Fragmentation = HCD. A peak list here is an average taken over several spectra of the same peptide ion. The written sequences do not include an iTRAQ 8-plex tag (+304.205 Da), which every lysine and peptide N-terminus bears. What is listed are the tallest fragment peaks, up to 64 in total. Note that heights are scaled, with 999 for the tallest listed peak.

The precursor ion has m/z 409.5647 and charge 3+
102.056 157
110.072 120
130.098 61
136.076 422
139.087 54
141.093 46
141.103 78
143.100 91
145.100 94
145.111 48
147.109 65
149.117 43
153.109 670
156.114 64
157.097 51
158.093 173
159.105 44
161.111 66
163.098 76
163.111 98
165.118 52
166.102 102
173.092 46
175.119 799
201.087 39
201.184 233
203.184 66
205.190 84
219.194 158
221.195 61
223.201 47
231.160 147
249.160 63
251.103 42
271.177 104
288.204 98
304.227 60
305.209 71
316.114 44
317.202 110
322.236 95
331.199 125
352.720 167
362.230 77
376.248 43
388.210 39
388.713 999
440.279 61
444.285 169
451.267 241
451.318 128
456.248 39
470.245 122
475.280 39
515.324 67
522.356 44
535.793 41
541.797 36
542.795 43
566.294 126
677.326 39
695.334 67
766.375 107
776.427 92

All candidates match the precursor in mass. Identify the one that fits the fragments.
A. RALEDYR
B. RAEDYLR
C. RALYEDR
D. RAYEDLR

Chosen: B (RAEDYLR). Match counts for b and y ions: 4 for A, 11 for B, 4 for C and 6 for D.

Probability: 0.99
Peak labels: 102.056: imm E; 136.076: imm Y; 158.093: y1-NH3; 173.092: AE-CO internal; 175.119: y1; 201.087: AE internal; 231.160: b1++; 271.177: y2-NH3; 288.204: y2; 305.209: intact tag; 316.114: AED internal; 331.199: b3++; 388.713: b4++; 451.267: y3; 470.245: b5++; 515.324: b2-NH3; 566.294: y4; 677.326: y5-H2O; 695.334: y5; 766.375: y6; 776.427: b4